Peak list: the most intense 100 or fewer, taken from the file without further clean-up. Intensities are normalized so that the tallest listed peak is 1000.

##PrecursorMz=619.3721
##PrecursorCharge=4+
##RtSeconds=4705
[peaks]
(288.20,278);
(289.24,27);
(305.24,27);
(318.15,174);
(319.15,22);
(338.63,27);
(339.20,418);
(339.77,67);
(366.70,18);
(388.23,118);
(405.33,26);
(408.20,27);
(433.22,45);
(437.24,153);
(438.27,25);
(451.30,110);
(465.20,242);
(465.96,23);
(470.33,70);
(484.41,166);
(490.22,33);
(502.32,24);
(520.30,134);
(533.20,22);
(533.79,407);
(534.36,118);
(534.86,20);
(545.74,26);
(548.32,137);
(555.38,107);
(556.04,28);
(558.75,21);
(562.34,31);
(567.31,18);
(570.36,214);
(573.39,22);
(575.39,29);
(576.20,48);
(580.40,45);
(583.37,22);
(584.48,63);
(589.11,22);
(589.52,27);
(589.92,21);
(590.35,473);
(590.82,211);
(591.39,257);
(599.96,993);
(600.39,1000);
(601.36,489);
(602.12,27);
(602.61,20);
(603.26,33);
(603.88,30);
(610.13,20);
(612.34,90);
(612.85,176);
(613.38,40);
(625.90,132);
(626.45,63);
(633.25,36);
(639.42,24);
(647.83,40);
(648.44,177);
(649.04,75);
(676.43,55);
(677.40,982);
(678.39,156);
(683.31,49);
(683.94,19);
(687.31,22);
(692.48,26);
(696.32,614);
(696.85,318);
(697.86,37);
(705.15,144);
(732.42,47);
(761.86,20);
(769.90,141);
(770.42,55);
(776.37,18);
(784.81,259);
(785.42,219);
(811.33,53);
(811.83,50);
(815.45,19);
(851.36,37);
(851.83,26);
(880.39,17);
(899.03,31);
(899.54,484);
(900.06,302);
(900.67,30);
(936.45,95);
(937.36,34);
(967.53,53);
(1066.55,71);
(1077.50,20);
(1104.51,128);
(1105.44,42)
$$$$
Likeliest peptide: [+304.2071]-FLTTEAVIADK[+304.2071]PEK[+304.2071] (99%)
Modifications: a TMTpro tag on the N-terminus, a TMTpro tag on K11 and a TMTpro tag on K14; Formula: C95[13C]21H191N19[15N]6O32; Monoisotopic mass: 2473.4614 Da; Precursor mass error: -0.8 ppm; Matched intensity: 34%; Backbone bonds with an ion: 9 of 13; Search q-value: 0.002; Precursor neutral mass: 2473.459 Da; Peptide ends: one end was not made by the enzyme
Annotation: y3++ = 339.20, y1 = 451.30, b6++ = 484.41, b7++ = 533.79, y4++ = 555.38, y2-H2O = 562.34, y10+++ = 570.36, y2 = 580.40, b8++ = 590.35, y5++ = 612.85, b9++ = 625.90, b3-H2O or y6++ = 648.44, y3 = 677.40, y3 13C = 678.39, y7++ = 705.15, b11++ = 899.54, b6 = 967.53, b7 = 1066.55

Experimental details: The sample originates from Streptomyces formicae. Sample details: material: whole-cell biomass; medium: SFM agar; time: 5 days growth. Digestion of the proteins employed trypsin. How were the spectra acquired? On Orbitrap Eclipse, using CID. Fragment tolerance: 0.5 m/z.